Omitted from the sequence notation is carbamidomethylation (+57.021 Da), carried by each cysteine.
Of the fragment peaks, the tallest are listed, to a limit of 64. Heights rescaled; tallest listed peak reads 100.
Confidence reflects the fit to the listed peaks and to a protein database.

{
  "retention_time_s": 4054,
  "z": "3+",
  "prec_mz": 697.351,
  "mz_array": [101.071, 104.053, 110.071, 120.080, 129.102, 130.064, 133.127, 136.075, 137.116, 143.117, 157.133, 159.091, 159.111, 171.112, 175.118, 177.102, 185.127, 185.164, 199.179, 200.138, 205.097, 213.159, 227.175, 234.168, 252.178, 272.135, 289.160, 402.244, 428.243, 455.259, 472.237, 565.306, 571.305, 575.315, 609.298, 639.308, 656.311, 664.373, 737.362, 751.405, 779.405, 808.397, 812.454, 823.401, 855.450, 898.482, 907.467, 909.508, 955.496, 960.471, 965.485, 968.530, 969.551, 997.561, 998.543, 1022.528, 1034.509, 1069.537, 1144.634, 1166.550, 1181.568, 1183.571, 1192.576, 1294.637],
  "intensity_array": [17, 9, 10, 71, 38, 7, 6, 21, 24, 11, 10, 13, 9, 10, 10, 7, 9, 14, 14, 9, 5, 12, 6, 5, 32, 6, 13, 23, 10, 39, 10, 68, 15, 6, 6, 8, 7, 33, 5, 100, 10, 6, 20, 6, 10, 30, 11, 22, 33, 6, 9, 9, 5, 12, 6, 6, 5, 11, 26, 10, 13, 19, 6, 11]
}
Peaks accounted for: 101.071 = immonium Q | 120.080 = immonium F | 136.075 = immonium Y | 143.117 = a2 | 171.112 = b2 | 175.118 = y1 | 177.102 = int FG-CO | 200.138 = int AK | 205.097 = int FG | 272.135 = y2-NH3 | 289.160 = y2 | 402.244 = y3 | 428.243 = b4 | 565.306 = y4 | 575.315 = b5 | 664.373 = y5 | 751.405 = y6 | 779.405 = b7 | 907.467 = b8 | 955.496 = y8 | 960.471 = y16^2 | 1069.537 = y9 | 1166.550 = y10-NH3 | 1183.571 = y10 | 1192.576 = b11
Suggested sequence: VAKEFGFQNNGFSVYINR
Probability: 99%
Chemical formula: C96H140N26O27
Taxon: Homo sapiens
Measured neutral mass: 2089.031 Da

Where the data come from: The origin of the sample is Homo sapiens. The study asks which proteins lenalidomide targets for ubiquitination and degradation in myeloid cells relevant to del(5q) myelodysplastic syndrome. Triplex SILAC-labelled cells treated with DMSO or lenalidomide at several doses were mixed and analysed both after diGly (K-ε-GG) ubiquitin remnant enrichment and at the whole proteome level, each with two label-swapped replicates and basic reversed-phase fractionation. Conditions of this sample: extract: whole proteome; method: triplex SILAC (light/medium/heavy), basic reversed-phase fractionation, Q Exactive; silac mix: light lenalidomide 1 uM, medium lenalidomide 10 uM, heavy DMSO; fraction: 21. Proteins were proteolysed with trypsin. Fragmentation was carried out by HCD.